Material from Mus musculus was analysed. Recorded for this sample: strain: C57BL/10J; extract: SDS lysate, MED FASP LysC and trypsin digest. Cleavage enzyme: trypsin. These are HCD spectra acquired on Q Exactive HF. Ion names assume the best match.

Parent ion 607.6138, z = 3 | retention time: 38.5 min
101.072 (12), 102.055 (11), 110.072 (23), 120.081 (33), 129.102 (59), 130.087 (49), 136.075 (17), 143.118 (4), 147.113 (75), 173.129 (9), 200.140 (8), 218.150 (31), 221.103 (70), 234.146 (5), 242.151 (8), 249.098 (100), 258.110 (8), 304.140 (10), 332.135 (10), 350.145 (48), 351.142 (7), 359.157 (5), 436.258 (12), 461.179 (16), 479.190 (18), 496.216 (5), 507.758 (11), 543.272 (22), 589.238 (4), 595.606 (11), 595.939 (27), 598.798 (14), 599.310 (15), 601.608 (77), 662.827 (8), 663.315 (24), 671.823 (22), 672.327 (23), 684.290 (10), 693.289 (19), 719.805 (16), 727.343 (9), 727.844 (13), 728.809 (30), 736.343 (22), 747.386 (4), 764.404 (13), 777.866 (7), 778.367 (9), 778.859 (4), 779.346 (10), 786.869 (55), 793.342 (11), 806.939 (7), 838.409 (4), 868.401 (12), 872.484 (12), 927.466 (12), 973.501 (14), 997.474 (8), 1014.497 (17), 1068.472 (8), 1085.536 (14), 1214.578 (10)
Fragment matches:
  147.113 y1
  218.150 y2
  436.258 y4
  764.404 y7
  927.466 y8
  1014.497 y9
  507.758 y9++
  1085.536 y10
  543.272 y10++
  1214.578 y11
  671.823 y12++
  736.343 y13++
  786.869 y14++
  249.098 b2
  350.145 b3
  479.190 b4
  693.289 b12++
  728.809 b13++
  129.102 y1-H2O
  130.087 y1-NH3
  200.140 y2-H2O
  747.386 y7-NH3
  997.474 y9-NH3
  663.315 y12-NH3++
  727.343 y13-H2O++
  777.866 y14-H2O++
  332.135 b3-H2O
  461.179 b4-H2O
  589.238 b5-H2O
  684.290 b12-H2O++
  719.805 b13-H2O++
  793.342 b14-H2O++
  221.103 a2
  601.608 p-H2O+++
  258.110 EQ internal
  359.157 TEQ internal
  496.216 HTEQ internal
  101.072 immonium Q
  102.055 immonium E
  110.072 immonium H
  120.081 immonium F
  136.075 immonium Y
  672.327 y12++ M+1
  727.844 y13-H2O++ M+1
  778.367 y14-H2O++ M+1
Interpretation: (pyro)-QHTEQEASYGRDAFAK
Probability: 99%
Mass error: +3.9 ppm | Bond coverage: 12 of 15 | Source protein: Unconventional myosin-Id (Myo1d, Q5SYD0) | Protein positions: 330-345 | Organism: Mus musculus | Order taken from the database: Q1-H2, G10-D12